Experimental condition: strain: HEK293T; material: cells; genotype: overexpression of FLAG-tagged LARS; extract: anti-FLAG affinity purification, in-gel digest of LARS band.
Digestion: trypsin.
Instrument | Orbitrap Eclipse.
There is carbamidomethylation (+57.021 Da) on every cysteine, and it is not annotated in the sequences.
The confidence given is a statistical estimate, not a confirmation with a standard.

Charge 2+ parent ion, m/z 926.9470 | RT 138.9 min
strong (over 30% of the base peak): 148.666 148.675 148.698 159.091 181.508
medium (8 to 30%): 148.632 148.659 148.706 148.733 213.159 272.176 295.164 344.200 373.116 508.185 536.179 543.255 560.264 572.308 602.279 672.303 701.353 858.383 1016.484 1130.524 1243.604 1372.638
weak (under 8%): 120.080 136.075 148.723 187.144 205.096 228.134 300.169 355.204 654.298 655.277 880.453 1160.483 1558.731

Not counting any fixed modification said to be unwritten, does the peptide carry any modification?
No modification to report.

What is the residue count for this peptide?
Residue count: 15.

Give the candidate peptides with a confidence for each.
VLMVEEPSMNLEWLY
Chance of being right: 0.99

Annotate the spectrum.
159.091 is imm. W, 1372.638 is b12, 672.303 is int PSMNLE, 1130.524 is b10, 295.164 is y2, 213.159 is b2, 701.353 is b6, 344.200 is b3, 1243.604 is b11, 572.308 is b5, 543.255 is int NLEW, 1016.484 is b9, 136.075 is imm. Y, 1558.731 is b13

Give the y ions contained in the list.
y2.

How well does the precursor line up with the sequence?
The calculated m/z equals 926.9466; accordingly, the error equals +0.4 ppm.

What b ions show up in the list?
b2, b3, b5, b6, b9, b10, b11, b12 and b13.

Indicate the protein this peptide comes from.
Cytochrome c oxidase subunit 1 (MT-CO1, P00395), residues 482 to 496.